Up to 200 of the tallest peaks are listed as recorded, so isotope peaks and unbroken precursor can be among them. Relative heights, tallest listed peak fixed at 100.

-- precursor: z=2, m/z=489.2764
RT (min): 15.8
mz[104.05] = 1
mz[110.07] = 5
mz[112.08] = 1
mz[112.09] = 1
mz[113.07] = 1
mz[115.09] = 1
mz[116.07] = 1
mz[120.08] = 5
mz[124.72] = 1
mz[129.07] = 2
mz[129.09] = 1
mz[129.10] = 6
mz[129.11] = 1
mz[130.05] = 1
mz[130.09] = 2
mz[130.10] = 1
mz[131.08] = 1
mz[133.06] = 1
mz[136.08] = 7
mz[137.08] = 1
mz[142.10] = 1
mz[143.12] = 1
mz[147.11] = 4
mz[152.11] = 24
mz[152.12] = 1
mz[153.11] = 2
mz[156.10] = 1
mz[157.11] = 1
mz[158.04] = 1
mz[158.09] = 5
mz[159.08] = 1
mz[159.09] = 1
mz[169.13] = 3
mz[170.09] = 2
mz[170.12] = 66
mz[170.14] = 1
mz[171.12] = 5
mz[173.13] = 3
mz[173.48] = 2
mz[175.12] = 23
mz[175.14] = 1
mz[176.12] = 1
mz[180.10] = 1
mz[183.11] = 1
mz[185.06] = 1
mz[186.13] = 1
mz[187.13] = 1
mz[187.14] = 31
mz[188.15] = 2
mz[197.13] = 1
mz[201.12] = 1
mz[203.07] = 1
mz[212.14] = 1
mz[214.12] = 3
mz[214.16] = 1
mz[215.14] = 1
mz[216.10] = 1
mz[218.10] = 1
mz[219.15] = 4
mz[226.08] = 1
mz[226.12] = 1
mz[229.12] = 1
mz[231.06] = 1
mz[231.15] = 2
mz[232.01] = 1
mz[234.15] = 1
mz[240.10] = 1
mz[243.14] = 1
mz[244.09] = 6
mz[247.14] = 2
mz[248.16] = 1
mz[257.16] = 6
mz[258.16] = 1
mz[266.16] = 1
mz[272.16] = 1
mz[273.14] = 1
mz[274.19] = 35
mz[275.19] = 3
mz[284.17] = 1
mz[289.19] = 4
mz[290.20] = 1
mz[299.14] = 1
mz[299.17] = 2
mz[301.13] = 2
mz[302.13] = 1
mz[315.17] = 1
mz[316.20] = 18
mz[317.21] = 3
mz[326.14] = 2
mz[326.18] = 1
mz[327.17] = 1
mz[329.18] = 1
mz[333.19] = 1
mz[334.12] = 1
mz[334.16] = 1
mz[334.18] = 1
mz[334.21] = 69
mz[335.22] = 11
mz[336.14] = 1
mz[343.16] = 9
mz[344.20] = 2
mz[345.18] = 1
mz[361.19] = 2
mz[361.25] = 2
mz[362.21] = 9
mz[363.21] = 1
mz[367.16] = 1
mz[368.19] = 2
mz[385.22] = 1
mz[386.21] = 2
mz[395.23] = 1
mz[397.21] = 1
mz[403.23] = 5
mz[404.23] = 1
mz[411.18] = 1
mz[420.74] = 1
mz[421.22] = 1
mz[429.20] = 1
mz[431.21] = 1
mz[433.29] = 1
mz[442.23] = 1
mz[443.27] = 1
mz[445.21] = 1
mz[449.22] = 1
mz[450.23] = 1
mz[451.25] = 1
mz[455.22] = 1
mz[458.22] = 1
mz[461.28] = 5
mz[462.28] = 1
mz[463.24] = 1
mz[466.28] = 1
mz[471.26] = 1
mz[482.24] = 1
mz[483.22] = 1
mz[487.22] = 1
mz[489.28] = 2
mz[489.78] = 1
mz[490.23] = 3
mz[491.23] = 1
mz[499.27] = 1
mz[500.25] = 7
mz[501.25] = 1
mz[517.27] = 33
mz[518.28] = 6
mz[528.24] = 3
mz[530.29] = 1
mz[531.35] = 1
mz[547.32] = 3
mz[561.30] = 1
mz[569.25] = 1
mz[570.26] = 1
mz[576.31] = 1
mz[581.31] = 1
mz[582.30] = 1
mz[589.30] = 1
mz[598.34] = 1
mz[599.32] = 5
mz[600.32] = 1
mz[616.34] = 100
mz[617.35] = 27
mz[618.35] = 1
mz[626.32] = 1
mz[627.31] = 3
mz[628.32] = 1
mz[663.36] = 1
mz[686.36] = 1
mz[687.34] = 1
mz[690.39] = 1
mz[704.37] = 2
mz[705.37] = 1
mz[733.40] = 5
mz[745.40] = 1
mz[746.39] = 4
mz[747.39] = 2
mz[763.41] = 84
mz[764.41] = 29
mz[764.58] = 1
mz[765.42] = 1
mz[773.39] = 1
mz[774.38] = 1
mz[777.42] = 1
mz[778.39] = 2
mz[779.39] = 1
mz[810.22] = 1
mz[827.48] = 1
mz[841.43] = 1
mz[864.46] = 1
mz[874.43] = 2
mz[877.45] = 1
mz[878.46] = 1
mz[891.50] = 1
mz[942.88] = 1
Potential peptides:
- K[+86.0368]FVNEVR, probable, 90%
Formula: C44H72N12O13 | Calculated monoisotopic mass: 976.5342 Da | Precursor mass error: +4.2 ppm | Backbone bonds with an ion: 6 of 6 | Observed mass: 976.538 Da
Ions assigned: 175.12 = y1; 274.19 = y2; 403.23 = y3; 517.27 = y4; 616.34 = y5; 763.41 = y6; 362.21 = b2; 461.28 = b3; 704.37 = b5; 157.11 = y1-H2O; 158.09 = y1-NH3; 257.16 = y2-NH3; 385.22 = y3-H2O; 386.21 = y3-NH3; 499.27 = y4-H2O; 500.25 = y4-NH3; 599.32 = y5-NH3; 745.40 = y6-H2O; 746.39 = y6-NH3; 344.20 = b2-H2O; 345.18 = b2-NH3; 443.27 = b3-H2O; 686.36 = b5-H2O; 687.34 = b5-NH3; 187.14 = a1; 334.21 = a2; 433.29 = a3; 489.28 = parent²⁺; 201.12 = EV-CO internal; 214.12 = VN internal; 216.10 = NE-CO internal; 219.15 = FV-CO internal; 226.08 = NE-H2O internal; 229.12 = EV internal; 244.09 = NE internal; 247.14 = FV internal; 343.16 = VNE internal; 361.19 = FVN internal; 442.23 = VNEV internal; 490.23 = FVNE internal; 112.09 = immonium R-NH3; 120.08 = immonium F; 129.11 = immonium R; 176.12 = y1 M+1; 188.15 = a1 M+1; 275.19 = y2 M+1; 335.22 = a2 M+1; 363.21 = b2 M+1; 404.23 = y3 M+1; 462.28 = b3 M+1; 489.78 = parent²⁺ M+1; 491.23 = FVNE internal M+1; 501.25 = y4-NH3 M+1; 518.28 = y4 M+1; 600.32 = y5-NH3 M+1; 617.35 = y5 M+1; 618.35 = y5 M+2; 705.37 = b5 M+1; 747.39 = y6-NH3 M+1; 764.41 = y6 M+1; 765.42 = y6 M+2

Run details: organism=Mus musculus. The digest was prepared with trypsin. Measured on Q Exactive Plus (HCD).